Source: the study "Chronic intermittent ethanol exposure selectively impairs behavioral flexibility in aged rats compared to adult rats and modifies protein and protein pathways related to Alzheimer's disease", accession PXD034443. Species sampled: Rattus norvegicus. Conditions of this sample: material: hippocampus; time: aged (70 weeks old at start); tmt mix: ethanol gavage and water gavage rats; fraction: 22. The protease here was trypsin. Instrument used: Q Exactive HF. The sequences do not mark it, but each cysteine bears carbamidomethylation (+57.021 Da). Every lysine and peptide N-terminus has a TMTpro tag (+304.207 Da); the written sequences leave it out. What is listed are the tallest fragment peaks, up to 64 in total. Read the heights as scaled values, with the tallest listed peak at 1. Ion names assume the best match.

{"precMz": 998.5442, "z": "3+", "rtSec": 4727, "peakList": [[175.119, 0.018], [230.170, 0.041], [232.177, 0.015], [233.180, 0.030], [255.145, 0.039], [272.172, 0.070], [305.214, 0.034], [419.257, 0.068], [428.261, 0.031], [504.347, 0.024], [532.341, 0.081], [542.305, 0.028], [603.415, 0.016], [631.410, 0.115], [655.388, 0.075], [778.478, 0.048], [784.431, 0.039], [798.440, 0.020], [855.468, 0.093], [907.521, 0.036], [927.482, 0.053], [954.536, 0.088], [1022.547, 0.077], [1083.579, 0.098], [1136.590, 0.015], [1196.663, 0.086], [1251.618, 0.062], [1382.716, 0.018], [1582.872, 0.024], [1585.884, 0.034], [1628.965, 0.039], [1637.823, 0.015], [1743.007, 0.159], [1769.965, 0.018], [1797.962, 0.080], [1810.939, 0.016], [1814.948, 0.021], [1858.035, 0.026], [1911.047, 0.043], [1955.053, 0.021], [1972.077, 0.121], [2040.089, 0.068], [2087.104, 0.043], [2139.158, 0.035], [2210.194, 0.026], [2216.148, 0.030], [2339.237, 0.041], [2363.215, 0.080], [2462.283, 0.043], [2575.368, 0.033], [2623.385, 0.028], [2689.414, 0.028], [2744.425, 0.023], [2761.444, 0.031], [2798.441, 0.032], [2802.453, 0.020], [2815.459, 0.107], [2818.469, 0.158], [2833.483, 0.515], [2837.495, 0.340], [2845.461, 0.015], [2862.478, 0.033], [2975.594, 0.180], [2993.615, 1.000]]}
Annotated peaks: 175.119 y1; 272.172 y2; 428.261 y4; 542.305 y5; 655.388 y6; 784.431 y7; 855.468 y8; 954.536 y9; 1083.579 y10; 1196.663 y11; 1628.965 y12; 1743.007 y13; 1858.035 y14; 1972.077 y15; 2087.104 y16; 2216.148 y17; 2363.215 y18; 2462.283 y19; 2575.368 y20; 419.257 b1; 532.341 b2; 631.410 b3; 778.478 b4; 907.521 b5; 1022.547 b6; 1136.590 b7; 1251.618 b8; 1797.962 b10; 1911.047 b11; 2040.089 b12; 2139.158 b13; 2210.194 b14; 2339.237 b15; 2623.385 b18; 255.145 y2-NH3; 1955.053 y15-NH3; 504.347 a2; 603.415 a3; 1769.965 a10; 2993.615 prec; 305.214 whole tag
Likeliest peptide: NLVFEDNDNKLEVAELNGVPR
Certainty: confident
Monoisotopic mass: 2992.6115 Da; Matched intensity: 64%; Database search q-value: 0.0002; Protein's organism: Rattus norvegicus; Residues the ladder does not order: none